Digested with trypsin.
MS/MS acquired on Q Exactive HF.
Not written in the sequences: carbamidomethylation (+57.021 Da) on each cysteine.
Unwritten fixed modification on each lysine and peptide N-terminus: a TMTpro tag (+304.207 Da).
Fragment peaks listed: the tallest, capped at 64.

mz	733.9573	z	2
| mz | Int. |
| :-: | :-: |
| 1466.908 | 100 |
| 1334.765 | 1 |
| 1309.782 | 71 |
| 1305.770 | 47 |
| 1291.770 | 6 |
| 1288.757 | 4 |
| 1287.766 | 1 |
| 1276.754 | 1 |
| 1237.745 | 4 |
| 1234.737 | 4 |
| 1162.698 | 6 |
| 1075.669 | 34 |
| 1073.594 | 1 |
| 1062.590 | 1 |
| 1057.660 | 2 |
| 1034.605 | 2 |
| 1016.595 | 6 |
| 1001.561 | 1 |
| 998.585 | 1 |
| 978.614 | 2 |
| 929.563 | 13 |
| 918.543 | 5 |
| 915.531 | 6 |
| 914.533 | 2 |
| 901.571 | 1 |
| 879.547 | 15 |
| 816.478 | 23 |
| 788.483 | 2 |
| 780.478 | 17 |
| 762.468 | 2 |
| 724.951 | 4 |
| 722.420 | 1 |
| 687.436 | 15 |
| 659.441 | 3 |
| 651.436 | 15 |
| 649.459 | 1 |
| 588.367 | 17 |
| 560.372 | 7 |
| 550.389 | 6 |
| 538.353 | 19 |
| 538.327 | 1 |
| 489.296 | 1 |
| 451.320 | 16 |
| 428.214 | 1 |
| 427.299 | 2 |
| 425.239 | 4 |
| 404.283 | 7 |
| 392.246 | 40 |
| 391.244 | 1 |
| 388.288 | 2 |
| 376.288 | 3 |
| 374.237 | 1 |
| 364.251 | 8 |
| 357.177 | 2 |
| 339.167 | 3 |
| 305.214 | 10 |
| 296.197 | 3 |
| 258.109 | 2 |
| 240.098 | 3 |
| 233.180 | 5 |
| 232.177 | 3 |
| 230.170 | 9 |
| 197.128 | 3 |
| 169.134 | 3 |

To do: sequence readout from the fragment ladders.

Precursor m/z 733.9573 at 2+ works out to 1465.900 Da neutral mass.

The y ladder begins at 19.018 (water plus a proton) and is read from the C-terminus:
y1 451.320: +432.302 = K(+304.21)
y2 538.353: +87.033 = S
y3 651.436: +113.083 = L/I
y4 780.478: +129.042 = E
y5 879.547: +99.069 = V
y6 978.614: +99.067 = V
y7 1075.669: +97.055 = P
The gap from the last y ion to the whole peptide (MH+) is 391.24, which corresponds to S with the terminal +304.21

b series, reading in from the N-terminus, initial value a proton (1.007):
b1 392.246: +391.239 = S with the terminal +304.21
b2 489.296: +97.050 = P
b3 588.367: +99.071 = V
b4 687.436: +99.069 = V
b5 816.478: +129.042 = E
b6 929.563: +113.085 = L/I
b7 1016.595: +87.032 = S
From the last b ion to the whole peptide (MH+, less water): 432.30 = K(+304.21)

It matches SPVVELSK, which is 1465.900 Da by calculation. The ladders do not distinguish L from I.

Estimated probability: 0.99
Annotation: internal PV-CO = 169.134; internal PV = 197.128; internal PVV = 296.197; whole tag = 305.214; a1 = 364.251; b1 = 392.246; internal PVVE = 425.239; y1 = 451.320; b2 = 489.296; internal PVVEL = 538.327; y2 = 538.353; a3 = 560.372; b3 = 588.367; y3 = 651.436; a4 = 659.441; b4 = 687.436; prec-H2O²⁺ = 724.951; y4-H2O = 762.468; y4 = 780.478; a5 = 788.483; b5 = 816.478; y5 = 879.547; a6 = 901.571; b6 = 929.563; y6 = 978.614; b7-H2O = 998.585; b7 = 1016.595; y7-H2O = 1057.660; y7 = 1075.669; prec = 1466.908